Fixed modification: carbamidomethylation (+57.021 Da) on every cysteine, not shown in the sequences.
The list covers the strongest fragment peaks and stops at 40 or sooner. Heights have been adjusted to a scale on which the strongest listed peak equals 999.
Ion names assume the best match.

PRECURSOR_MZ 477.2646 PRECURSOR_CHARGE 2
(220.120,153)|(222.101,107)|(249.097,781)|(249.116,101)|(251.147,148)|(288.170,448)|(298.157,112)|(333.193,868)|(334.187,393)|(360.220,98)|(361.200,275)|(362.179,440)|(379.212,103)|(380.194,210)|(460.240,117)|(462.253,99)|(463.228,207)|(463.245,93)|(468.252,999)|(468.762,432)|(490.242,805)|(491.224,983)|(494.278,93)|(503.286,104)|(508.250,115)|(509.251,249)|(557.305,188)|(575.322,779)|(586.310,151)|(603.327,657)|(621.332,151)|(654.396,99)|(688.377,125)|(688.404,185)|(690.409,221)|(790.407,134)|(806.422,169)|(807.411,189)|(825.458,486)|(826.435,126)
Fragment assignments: 333.193 is y2 +WK | 575.322 is y4 +EI | 688.404 is y5 +I | 825.458 is y6 +H | 379.212 is b3 +QHI | 508.250 is b4 +E | 621.332 is b5 +I | 807.411 is b6 +W | 557.305 is y4-H2O | 249.097 is b2-NH3 | 361.200 is b3-H2O | 362.179 is b3-NH3 | 490.242 is b4-H2O | 491.224 is b4-NH3 | 603.327 is b5-H2O | 468.252 is parent-H2O(2+) | 380.194 is HIE internal
Possible sequences:
1) QHIEIWK 99%
Modified residues: none | Matched intensity: 67% | Bonds covered: 6 of 6 | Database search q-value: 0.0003 | Precursor neutral mass: 952.515 Da

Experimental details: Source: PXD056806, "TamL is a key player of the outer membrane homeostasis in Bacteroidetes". The sample was prepared from Flavobacterium johnsoniae. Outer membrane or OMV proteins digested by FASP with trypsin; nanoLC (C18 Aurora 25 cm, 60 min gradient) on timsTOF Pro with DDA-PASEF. Recorded for this sample: medium: CYE medium. Cleavage enzyme: trypsin. Acquisition was done on timsTOF Pro.